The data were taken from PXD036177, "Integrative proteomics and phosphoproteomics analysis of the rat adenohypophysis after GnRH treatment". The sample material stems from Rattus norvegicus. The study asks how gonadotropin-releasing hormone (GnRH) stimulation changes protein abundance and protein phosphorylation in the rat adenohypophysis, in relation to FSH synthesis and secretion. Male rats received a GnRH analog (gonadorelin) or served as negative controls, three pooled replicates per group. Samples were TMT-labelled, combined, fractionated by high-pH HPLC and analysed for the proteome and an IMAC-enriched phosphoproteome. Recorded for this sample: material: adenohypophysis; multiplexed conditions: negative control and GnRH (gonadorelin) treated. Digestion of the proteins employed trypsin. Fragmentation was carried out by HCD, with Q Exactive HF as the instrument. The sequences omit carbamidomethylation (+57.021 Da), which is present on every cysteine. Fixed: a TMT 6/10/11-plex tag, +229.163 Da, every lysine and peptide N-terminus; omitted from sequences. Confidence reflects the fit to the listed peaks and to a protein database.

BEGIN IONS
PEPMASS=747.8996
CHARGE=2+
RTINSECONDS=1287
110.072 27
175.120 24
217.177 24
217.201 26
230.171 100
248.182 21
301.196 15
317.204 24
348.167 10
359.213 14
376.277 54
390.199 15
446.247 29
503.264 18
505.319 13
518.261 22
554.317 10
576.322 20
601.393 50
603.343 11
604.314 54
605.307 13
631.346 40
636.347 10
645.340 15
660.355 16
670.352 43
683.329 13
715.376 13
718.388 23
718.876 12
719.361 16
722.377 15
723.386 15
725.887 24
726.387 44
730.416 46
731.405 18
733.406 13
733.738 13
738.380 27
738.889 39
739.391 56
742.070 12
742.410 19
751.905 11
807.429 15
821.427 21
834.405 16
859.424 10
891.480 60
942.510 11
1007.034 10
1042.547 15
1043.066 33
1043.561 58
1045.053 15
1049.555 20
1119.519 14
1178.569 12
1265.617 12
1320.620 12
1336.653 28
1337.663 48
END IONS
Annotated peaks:
y1	376.277
y2	505.319
y3	636.347
y6	891.480
y8	1049.555
y9	1178.569
b1	317.204
b2	446.247
b3	503.264
b4	604.314
b7	859.424
b9	1119.519
a4	576.322
p-H2O²⁺	738.889
p-NH3²⁺	739.391
intact tag	230.171
Leading candidate: SEGTPSAMEK
Confidence in the match: very high, 99%
Formula: C57[13C]8H109N13[15N]2O22S
Intensity explained: 34%
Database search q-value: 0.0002
Source protein: AT hook containing transcription factor 1 (Ahctf1, A0A0G2K160)
Position in protein: 1447-1456
Neutral mass: 1493.785 Da